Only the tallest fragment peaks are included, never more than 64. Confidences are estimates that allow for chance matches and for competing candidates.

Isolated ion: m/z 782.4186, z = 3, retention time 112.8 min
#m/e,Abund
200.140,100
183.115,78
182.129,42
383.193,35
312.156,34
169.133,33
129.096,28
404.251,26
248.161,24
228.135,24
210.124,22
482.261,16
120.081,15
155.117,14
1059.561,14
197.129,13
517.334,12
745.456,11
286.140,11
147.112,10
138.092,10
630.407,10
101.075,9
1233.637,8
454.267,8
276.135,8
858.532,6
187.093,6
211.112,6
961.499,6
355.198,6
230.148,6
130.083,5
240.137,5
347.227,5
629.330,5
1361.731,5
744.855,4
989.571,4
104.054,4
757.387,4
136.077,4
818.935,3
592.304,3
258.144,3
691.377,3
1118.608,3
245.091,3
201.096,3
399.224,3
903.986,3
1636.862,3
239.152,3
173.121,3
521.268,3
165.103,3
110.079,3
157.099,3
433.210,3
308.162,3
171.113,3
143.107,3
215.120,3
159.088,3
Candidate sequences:
- QVPVDAVFQKDEMIDIIGVTK - 0.99
Elemental formula: C105H173N25O33S
Calculated monoisotopic mass: 2344.2348 Da
Bond coverage: 14 of 20
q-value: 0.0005
Protein: Ribosomal protein L3 (KY290_002896, A0ABQ7WTC8)
Residues: 205-225
Species: Solanum tuberosum
Stretches of unproven order: Q1-V2, P3-V4, A6-V7, F8-Q9, I14-I16
Fragment annotation:
mz,ion
104.054,immonium M
120.081,immonium F
147.112,y(1)
169.133,int(VP-CO)
171.113,int(AV)
197.129,int(VP)
200.140,a(2)
210.124,b(2)-H2O
228.135,b(2)
230.148,y(2)-H2O
248.161,y(2)
258.144,int(GVT)
276.135,int(FQ)
286.140,int(VDA)
308.162,b(3)-NH3
312.156,int(PVD)
347.227,y(3)
383.193,int(PVDA)
399.224,int(DIIG)
404.251,y(4)
433.210,int(DAVF)
482.261,int(PVDAV)
517.334,y(5)
521.268,b(5)-H2O
592.304,b(6)-H2O
629.330,int(PVDAVF)
691.377,b(7)-H2O
818.935,y(14)^2+
858.532,y(8)
903.986,y(16)^2+
961.499,y(17)^2+
989.571,y(9)
1059.561,y(19)^2+
1118.608,y(10)
1233.637,y(11)
1361.731,y(12)
1636.862,y(14)

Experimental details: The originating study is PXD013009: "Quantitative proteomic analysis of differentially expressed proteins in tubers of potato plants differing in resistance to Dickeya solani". The material is from Solanum tuberosum. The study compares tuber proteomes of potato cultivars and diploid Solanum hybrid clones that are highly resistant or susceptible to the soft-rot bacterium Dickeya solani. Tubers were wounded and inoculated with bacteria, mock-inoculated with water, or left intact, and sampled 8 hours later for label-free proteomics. Sample conditions: material: tuber tissue. Proteolysis: trypsin. Instrument: Q Exactive.